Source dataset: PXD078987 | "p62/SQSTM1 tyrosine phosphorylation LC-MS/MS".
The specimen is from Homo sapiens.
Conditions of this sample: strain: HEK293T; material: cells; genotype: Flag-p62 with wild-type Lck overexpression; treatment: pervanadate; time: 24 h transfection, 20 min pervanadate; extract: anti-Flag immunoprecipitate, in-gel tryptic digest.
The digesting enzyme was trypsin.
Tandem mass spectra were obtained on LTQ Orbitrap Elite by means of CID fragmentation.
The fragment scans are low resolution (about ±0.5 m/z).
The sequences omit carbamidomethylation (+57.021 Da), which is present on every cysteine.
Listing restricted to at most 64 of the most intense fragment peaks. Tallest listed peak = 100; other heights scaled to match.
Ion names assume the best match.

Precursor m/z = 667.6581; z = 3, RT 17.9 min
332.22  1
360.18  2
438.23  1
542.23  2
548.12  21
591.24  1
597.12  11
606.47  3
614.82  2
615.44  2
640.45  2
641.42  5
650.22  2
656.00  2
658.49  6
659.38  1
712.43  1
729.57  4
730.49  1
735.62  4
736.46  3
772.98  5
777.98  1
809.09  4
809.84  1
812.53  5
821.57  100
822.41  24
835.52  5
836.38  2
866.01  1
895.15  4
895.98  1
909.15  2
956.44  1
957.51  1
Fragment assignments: 729.57 y13^2; 772.98 y14^2 +S; 821.57 y15^2 +P; 895.15 y16^2 +F; 597.12 y16^3; 360.18 b3 +(+27.99)-LAF; 641.42 b6 +PSP; 812.53 y15-18^2; 548.12 y15^3 or b10^2
Rank 1: (+27.99)-LAFPSPFGHLSEGFSHSR [long shot]
Measured neutral mass: 1999.952 Da